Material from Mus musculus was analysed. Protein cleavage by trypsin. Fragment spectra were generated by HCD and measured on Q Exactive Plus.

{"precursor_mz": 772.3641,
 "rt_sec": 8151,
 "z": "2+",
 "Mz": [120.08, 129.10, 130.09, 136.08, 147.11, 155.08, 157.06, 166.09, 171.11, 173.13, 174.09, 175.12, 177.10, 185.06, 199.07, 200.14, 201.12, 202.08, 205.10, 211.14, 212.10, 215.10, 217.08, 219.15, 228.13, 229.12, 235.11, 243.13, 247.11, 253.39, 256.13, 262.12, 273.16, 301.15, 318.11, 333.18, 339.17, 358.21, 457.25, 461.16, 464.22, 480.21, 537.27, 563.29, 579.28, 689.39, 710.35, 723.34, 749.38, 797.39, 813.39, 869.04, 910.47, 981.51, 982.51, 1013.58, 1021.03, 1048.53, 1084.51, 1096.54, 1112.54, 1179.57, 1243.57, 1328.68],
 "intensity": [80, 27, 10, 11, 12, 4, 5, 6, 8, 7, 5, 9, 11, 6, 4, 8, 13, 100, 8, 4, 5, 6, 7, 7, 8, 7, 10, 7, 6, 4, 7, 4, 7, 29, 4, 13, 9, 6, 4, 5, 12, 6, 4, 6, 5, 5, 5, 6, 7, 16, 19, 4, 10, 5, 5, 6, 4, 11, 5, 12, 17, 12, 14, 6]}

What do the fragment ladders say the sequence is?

Precursor m/z 772.3641, charge 2+, neutral mass 1542.714 Da.

For the y series, read from the C-terminus and start from water plus a proton (19.018):
y1 147.11: +128.09 = K
y? 333.18: +186.07 = a gap consistent with W, or A + D, or E + G
y? 464.22: +131.04 = M
y? 563.29: +99.07 = V
y? 710.35: +147.06 = F
y? 797.39: +87.04 = S
y? 910.47: +113.08 = L/I
y? 981.51: +71.04 = A
y? 1096.54: +115.03 = D
y? 1243.57: +147.03 = M(+15.99)
Remainder from the last y ion to MH+: 300.15 = a stretch of undetermined residues

b series read N-terminus first; origin at a proton (1.007):
b2 202.08: +201.07 = a gap consistent with N + S
b3 301.15: +99.07 = V

What the steps support is <201.07>VM(+15.99)DALSFVM<186.07>K; they leave the rest open. Leu and Ile weigh the same, so both are written L.

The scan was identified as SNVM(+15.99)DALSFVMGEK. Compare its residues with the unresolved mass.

201.07: SN, 201.075 by calculation
186.07: GE, 186.064 by calculation
Its calculated mass is 1542.706 Da, and the precursor gives 1542.714.

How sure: 0.99
Peaks accounted for: y1 147.11, y3 333.18, y4 464.22, y5 563.29, y6 710.35, y7 797.39, y8 910.47, y9 981.51, y10 1096.54, y11 1243.57, b2 202.08, b3 301.15, y1-H2O 129.10, y1-NH3 130.09, y11-CH4SO 1179.57, b2-NH3 185.06, a2 174.09, a3 273.16, int LS-CO 173.13, int LS 201.12, int SF 235.11, int VM(+15.99) 247.11, int MGE 318.11, immonium F 120.08, y9 iso1 982.51